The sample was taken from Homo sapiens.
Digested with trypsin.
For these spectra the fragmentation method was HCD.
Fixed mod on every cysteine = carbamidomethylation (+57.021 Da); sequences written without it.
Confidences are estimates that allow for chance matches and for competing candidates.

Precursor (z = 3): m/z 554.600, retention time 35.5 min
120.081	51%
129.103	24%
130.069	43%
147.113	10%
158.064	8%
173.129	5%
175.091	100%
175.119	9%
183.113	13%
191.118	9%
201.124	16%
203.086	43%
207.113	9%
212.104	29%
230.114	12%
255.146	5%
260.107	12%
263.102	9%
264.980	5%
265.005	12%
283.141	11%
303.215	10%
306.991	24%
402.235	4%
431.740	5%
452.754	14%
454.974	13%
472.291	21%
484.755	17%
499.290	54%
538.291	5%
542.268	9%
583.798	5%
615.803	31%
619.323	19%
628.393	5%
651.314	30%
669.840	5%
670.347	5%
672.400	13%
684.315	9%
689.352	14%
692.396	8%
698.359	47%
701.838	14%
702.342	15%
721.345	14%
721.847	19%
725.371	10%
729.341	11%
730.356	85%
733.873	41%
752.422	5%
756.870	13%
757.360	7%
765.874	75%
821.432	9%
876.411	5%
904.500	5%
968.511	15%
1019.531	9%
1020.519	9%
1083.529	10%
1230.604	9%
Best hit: MAGTAFDFENM[Oxidation]KRK (confidence 99%)
Formula: C71H112N20O22S2; Calculated monoisotopic mass: 1660.7701 Da; Matched intensity: 64%; Backbone bonds with an ion: 10 of 13; From protein: Rab GDP dissociation inhibitor alpha (GDI1, P31150); Position in protein: 424-437; Measured neutral mass: 1660.778 Da; Order not shown by the fragments: T4-A5, N10-K12
Peak identities:
  175.091 a2+
  730.356 y12++
  765.874 y13++
  120.081 immonium F
  698.359 y12-CH4SO++
  203.086 b2+
  733.873 y13-CH4SO++
  615.803 y9++
  212.104 internal AGT-H2O
  129.103 y1-H2O+
  721.847 y12-NH3++
  484.755 y7++
  702.342 y11++ iso1
  701.838 y11++
  452.754 y7-CH4SO++
  721.345 y12-H2O++
  756.870 y13-H2O++
  260.107 b3+
  230.114 internal AGT
  1083.529 y8+
  303.215 y2+
  147.113 y1+
  542.268 y8++
  821.432 y6+
  1230.604 y9+
  1019.531 y8-CH4SO+
  263.102 internal FD
  692.396 y5+
  757.360 y13-NH3++
  904.500 y7-CH4SO+
  628.393 y5-CH4SO+